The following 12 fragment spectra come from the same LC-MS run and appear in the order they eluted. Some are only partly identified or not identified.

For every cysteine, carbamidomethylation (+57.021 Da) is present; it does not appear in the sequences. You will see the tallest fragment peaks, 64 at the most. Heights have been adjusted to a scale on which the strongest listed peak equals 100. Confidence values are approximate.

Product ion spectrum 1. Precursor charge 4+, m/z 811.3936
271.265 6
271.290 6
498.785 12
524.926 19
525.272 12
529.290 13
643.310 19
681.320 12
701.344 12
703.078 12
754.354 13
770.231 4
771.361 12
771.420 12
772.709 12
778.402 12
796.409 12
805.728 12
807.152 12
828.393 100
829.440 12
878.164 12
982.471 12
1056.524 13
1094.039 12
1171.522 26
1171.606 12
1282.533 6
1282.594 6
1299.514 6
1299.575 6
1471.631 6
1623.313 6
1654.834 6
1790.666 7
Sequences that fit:
1. GPPRPRPVREGEEDKENQDEVGQNQEPR (90%)
Assigned peaks: 498.785 [b(9)-NH3++], 524.926 [b(14)+++], 643.310 [y(5)+], 754.354 [y(6)-NH3+], 771.361 [y(6)+], 772.709 [b(20)+++], 805.728 [b(21)+++], 807.152 [parent-NH3++++], 828.393 [y(7)+], 1056.524 [y(9)+], 1094.039 [b(19)++], 1171.522 [y(10)+], 1282.533 [y(11)-NH3+], 1282.594 [y(22)-H2O++], 1299.575 [y(11)+]

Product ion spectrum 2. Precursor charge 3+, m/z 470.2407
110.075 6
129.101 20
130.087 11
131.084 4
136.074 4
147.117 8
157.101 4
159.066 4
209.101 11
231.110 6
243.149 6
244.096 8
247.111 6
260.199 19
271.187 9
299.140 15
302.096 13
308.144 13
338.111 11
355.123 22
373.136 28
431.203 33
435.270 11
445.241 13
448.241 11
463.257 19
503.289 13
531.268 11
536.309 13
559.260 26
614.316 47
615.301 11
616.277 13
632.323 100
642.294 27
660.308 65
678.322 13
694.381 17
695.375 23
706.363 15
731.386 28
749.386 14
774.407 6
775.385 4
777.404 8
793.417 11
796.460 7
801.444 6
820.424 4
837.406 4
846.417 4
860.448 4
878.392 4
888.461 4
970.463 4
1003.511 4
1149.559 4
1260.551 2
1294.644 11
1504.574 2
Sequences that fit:
1. EYRQTVENELK (90%)
Assigned peaks: 129.101 [y(1)-H2O+], 130.087 [y(1)-NH3+], 136.074 [immonium Y], 244.096 [int. EN], 260.199 [y(2)+], 373.136 [int. ENE], 431.203 [b(3)-H2O+], 503.289 [y(4)+], 559.260 [b(4)-H2O+], 614.316 [y(5)-H2O+], 615.301 [y(5)-NH3+], 632.323 [y(5)+], 660.308 [b(5)-H2O+], 678.322 [b(5)+], 731.386 [y(6)+], 777.404 [b(6)+]

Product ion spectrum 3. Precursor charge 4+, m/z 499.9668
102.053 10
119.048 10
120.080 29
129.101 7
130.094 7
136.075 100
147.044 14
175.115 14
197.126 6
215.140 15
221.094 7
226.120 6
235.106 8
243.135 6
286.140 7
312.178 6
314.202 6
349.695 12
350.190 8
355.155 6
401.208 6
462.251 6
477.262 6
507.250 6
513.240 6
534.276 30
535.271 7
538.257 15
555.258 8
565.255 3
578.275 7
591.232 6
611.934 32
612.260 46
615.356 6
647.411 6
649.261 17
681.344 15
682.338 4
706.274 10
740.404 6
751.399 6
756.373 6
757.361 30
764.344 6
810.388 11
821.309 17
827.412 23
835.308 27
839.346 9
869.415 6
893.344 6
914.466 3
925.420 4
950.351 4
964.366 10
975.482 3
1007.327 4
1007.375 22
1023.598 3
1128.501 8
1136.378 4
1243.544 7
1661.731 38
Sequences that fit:
1. YGDFRDDDADEFGYRR (99%)
Assigned peaks: 120.080 [immonium F], 136.075 [immonium Y], 221.094 [b(2)+], 314.202 [y(2)-NH3+], 349.695 [y(5)++], 477.262 [y(3)-NH3+], 507.250 [y(8)++], 534.276 [y(4)-NH3+], 611.934 [y(15)+++], 681.344 [y(5)-NH3+], 810.388 [y(6)-NH3+], 827.412 [y(6)+], 925.420 [y(7)-NH3+], 1128.501 [y(9)+], 1243.544 [y(10)+], 1661.731 [y(13)+]

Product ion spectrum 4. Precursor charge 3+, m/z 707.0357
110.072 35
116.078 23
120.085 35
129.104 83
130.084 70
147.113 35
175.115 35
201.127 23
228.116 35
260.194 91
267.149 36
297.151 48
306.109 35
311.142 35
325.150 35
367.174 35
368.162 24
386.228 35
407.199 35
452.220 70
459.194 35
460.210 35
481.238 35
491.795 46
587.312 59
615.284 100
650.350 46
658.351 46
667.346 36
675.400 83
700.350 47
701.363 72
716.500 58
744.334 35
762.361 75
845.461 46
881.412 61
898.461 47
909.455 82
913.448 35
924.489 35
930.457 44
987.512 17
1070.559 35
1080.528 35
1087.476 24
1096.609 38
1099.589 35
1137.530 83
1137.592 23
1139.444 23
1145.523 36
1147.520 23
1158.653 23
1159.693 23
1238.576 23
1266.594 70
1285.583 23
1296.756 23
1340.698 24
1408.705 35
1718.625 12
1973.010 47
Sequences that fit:
1. KGEHYFFIDEHTKNILK (90%)
Assigned peaks: 110.072 [immonium H], 130.084 [y(1)-NH3+], 147.113 [y(1)+], 260.194 [y(2)+], 297.151 [b(3)-H2O+], 452.220 [b(4)+], 491.795 [y(8)++], 615.284 [b(5)+], 701.363 [parent-NH3+++], 744.334 [b(6)-H2O+], 762.361 [b(6)+], 930.457 [b(15)++], 1137.530 [b(9)+], 1238.576 [a(10)+], 1266.594 [b(10)+], 1340.698 [y(11)-NH3+], 1973.010 [b(16)+]

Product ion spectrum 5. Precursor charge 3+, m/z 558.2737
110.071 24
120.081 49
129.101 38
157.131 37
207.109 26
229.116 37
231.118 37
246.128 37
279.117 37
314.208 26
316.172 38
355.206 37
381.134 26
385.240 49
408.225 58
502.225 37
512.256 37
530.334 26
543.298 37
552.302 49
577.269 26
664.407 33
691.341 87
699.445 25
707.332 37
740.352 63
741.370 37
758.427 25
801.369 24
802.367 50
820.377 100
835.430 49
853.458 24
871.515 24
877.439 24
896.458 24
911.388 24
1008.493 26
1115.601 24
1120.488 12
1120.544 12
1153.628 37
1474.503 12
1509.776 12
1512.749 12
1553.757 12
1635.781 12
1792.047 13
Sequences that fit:
1. VEIEGPDIEGPEGGFK (90%)
Assigned peaks: 120.081 [immonium F], 129.101 [y(1)-H2O+], 229.116 [b(2)+], 314.208 [a(3)+], 408.225 [y(4)+], 691.341 [y(7)+], 740.352 [b(7)+], 802.367 [y(8)-H2O+], 820.377 [y(8)+], 835.430 [b(8)-H2O+]

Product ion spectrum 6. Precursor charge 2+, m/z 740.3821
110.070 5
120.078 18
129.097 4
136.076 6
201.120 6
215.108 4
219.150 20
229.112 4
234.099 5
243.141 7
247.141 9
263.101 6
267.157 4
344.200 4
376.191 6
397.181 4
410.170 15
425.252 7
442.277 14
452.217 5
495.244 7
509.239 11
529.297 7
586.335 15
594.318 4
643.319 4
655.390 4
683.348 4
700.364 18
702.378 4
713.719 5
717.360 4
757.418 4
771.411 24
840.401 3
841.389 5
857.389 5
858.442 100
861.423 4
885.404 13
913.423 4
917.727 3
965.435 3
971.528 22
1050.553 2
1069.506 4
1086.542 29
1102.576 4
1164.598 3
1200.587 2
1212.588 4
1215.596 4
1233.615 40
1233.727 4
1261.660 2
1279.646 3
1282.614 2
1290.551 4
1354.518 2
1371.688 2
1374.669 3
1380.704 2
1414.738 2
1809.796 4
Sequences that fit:
1. VTPFLNGEISQM[Oxidation]K (75%)
Assigned peaks: 120.078 [immonium F], 201.120 [b(2)+], 376.191 [y(6)++], 509.239 [y(4)+], 858.442 [b(8)+], 971.528 [b(9)+], 1164.598 [y(10)-H2O+], 1279.646 [y(11)+], 1380.704 [y(12)+]

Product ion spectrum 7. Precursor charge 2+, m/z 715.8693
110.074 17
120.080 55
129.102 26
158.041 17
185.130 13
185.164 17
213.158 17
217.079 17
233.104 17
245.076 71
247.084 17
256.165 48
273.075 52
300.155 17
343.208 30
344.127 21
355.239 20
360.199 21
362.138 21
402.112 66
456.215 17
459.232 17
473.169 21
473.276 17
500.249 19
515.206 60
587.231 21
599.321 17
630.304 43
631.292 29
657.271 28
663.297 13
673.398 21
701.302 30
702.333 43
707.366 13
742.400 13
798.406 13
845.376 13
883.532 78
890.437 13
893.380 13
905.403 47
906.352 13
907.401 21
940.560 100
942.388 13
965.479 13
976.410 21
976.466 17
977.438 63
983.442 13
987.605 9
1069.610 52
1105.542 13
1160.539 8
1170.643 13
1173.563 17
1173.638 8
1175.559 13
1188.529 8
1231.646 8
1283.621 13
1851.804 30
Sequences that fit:
1. [Acetyl]-SMTEGPLTVLGQR (99%)
Assigned peaks: 344.127 [b(3)-H2O+], 360.199 [y(3)+], 362.138 [b(3)+], 473.169 [b(4)-H2O+], 473.276 [y(4)+], 673.398 [y(6)+], 707.366 [parent-NH3++], 883.532 [y(8)+], 940.560 [y(9)+], 1069.610 [y(10)+], 1170.643 [y(11)+]

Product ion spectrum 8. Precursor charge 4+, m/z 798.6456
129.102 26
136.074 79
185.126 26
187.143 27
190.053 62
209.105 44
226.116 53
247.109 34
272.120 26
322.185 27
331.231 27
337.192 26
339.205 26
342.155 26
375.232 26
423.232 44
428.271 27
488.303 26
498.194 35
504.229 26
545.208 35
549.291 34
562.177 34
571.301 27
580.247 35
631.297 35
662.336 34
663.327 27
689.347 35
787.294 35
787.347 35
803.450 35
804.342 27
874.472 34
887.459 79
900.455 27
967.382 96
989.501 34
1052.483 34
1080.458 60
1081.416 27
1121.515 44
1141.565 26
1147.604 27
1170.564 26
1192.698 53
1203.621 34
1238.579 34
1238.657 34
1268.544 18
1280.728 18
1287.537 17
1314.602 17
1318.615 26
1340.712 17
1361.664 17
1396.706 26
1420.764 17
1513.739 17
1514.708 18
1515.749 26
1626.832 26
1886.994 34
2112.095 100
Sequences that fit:
1. [Acetyl]-M[Oxidation]ENENKYLPQLLAERDSLDASFTHALK (90%)
Assigned peaks: 129.102 [y(1)-H2O+], 136.074 [immonium Y], 190.053 [b(1)+], 322.185 [int. HAL], 331.231 [y(3)+], 423.232 [int. THAL], 562.177 [b(4)+], 580.247 [b(9)-H2O++], 787.294 [b(6)-NH3+], 803.450 [y(7)+], 874.472 [y(8)+], 887.459 [y(16)++], 967.382 [b(7)+], 989.501 [y(9)+], 1080.458 [b(8)+], 1238.579 [b(21)++], 1287.537 [b(10)-H2O+], 1513.739 [b(12)-H2O+], 1514.708 [b(12)-NH3+], 1886.994 [y(17)+], 2112.095 [y(19)+]

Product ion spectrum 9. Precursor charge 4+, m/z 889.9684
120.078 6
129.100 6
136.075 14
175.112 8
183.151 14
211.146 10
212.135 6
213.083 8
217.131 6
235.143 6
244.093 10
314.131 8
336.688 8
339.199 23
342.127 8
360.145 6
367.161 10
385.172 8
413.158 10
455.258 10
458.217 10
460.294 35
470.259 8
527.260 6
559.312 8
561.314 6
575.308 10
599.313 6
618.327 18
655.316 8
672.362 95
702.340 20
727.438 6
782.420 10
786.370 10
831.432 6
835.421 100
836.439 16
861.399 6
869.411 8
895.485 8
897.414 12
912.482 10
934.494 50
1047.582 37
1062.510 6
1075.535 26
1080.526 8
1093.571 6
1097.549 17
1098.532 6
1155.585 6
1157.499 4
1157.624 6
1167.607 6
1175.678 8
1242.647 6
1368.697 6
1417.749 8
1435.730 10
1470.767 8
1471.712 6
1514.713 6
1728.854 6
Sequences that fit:
1. LTQDPFPLYPGEEIQKDVTPLQIVYPDTALR (90%)
Assigned peaks: 120.078 [immonium F], 136.075 [immonium Y], 244.093 [int. QD], 314.131 [int. PDT], 336.688 [y(6)++], 339.199 [int. PLQ], 385.172 [int. PDTA], 458.217 [b(4)+], 460.294 [y(4)+], 575.308 [y(5)+], 618.327 [int. PFPLY], 672.362 [y(6)+], 702.340 [b(6)+], 835.421 [y(7)+], 912.482 [b(8)+], 934.494 [y(8)+], 1047.582 [y(9)+], 1075.535 [b(9)+], 1155.585 [b(10)-NH3+], 1157.624 [y(10)-H2O+], 1728.854 [b(15)+]

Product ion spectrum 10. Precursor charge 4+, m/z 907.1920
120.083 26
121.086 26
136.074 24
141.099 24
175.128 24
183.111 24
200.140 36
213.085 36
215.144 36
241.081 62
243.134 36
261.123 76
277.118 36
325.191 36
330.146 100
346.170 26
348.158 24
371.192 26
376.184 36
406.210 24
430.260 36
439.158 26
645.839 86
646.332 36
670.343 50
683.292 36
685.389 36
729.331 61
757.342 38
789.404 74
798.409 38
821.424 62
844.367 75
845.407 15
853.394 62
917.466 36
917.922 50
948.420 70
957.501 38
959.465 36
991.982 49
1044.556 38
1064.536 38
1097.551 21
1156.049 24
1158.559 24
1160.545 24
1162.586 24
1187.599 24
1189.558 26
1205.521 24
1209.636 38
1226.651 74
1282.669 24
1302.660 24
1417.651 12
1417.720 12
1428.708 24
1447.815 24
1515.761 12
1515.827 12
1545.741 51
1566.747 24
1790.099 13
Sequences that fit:
1. NLPYSITQEELQEVFEQATDIRIPM[Oxidation]GSNGSSR (60%)
Assigned peaks: 120.083 [immonium F], 136.074 [immonium Y], 200.140 [a(2)+], 325.191 [b(3)+], 371.192 [int. ELQ], 376.184 [int. EVF], 406.210 [y(4)+], 645.839 [y(12)++], 670.343 [b(6)-H2O+], 789.404 [b(7)+], 917.466 [b(8)+], 917.922 [y(17)++], 1160.545 [y(11)-NH3+], 1226.651 [y(12)-CH4SO+], 1545.741 [b(13)+]

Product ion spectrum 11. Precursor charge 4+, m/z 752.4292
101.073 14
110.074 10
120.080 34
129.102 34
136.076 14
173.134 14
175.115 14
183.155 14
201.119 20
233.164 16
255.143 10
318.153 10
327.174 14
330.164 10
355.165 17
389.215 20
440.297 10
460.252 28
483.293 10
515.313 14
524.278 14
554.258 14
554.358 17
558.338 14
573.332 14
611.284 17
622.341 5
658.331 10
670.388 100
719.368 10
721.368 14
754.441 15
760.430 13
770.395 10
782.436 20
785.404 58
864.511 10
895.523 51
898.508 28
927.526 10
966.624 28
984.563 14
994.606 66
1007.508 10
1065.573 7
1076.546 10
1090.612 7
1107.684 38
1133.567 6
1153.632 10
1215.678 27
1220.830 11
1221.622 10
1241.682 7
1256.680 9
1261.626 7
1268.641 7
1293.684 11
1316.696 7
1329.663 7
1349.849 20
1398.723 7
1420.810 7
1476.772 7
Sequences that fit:
1. GILRPGTSLVLLEAQAATGFIIDPIANQK (90%)
Assigned peaks: 120.080 [immonium F], 129.102 [y(1)-H2O+], 389.215 [y(3)+], 440.297 [b(4)+], 460.252 [y(4)+], 524.278 [int. PIANQ], 554.358 [b(11)++], 573.332 [y(5)+], 670.388 [y(6)+], 785.404 [y(7)+], 895.523 [b(9)+], 898.508 [y(8)+], 994.606 [b(10)+], 1107.684 [b(11)+], 1215.678 [y(11)+], 1316.696 [y(12)+]

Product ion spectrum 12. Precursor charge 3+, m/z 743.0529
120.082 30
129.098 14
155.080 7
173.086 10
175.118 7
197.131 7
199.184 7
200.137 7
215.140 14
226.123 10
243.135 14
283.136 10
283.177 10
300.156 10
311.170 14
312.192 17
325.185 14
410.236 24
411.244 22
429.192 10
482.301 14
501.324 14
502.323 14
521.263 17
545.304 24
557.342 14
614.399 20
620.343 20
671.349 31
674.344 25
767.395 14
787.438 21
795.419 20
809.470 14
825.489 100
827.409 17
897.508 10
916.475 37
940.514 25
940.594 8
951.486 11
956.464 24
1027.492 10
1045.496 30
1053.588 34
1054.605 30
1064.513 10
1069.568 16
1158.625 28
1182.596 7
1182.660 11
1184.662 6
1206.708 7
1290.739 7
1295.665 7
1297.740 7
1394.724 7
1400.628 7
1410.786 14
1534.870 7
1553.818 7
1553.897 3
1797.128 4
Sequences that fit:
1. LSQQAELGEILEEIEDLAAR (90%)
Assigned peaks: 175.118 [y(1)+], 300.156 [int. ELG], 311.170 [b(3)-H2O+], 545.304 [y(5)+], 674.344 [y(6)+], 787.438 [y(7)+], 916.475 [y(8)+], 956.464 [b(9)+], 1027.492 [y(9)-H2O+], 1045.496 [y(9)+], 1069.568 [b(10)+], 1182.660 [b(11)+], 1553.818 [b(14)+]

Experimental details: Organism(s): Cyprinus carpio. Experimental condition: material: skin mucus; treatment: Ichthyophthirius multifiliis exposure by cohabitation; time: 9 days post-exposure; group: exposed 9 days. The protease used was trypsin. The mass spectrometer was TripleTOF 5600.